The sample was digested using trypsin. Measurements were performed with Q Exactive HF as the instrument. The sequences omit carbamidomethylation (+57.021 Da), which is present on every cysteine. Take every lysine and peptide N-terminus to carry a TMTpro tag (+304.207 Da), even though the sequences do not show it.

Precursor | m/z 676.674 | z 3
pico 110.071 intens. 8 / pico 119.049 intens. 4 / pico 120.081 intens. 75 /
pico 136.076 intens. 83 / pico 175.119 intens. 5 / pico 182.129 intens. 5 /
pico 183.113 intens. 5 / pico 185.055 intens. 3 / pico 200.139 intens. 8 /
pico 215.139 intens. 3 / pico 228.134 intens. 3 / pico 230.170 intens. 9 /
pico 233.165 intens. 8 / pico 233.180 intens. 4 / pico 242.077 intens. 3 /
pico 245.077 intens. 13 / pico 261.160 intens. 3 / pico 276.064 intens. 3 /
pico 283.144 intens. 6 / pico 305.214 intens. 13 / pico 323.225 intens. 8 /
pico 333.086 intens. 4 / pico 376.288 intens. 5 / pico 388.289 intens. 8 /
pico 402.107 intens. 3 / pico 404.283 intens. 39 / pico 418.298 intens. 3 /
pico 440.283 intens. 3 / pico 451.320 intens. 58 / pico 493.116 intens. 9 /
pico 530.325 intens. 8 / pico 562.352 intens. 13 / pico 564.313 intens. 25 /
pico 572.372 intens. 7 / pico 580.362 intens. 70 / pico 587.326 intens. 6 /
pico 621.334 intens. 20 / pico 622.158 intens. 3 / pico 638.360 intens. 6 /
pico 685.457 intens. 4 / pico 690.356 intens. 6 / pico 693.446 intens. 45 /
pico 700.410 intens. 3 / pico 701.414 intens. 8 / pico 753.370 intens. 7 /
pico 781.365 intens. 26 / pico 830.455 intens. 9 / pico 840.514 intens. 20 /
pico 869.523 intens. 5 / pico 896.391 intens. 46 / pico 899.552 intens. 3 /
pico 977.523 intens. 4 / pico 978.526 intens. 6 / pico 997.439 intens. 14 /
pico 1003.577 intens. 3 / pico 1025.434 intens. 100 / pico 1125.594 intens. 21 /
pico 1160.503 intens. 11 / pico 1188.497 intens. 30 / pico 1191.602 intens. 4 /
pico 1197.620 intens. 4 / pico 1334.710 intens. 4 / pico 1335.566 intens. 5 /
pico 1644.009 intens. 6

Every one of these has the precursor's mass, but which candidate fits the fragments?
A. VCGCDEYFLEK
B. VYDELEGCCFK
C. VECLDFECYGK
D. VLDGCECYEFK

VCGCDEYFLEK, choice A.

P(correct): 0.99
Matched peaks: 451.320 -> y1, 580.362 -> y2, 693.446 -> y3, 840.514 -> y4, 1003.577 -> y5, 404.283 -> b1, 564.313 -> b2, 621.334 -> b3, 781.365 -> b4, 896.391 -> b5, 1025.434 -> b6, 1188.497 -> b7, 1335.566 -> b8, 562.352 -> y2-18, 376.288 -> a1, 753.370 -> a4, 997.439 -> a6, 1160.503 -> a7, 233.165 -> internal FL-28, 245.077 -> internal DE, 261.160 -> internal FL, 276.064 -> internal CD, 333.086 -> internal GCD, 493.116 -> internal CGCD, 120.081 -> imm. F, 136.076 -> imm. Y, 305.214 -> cleaved tag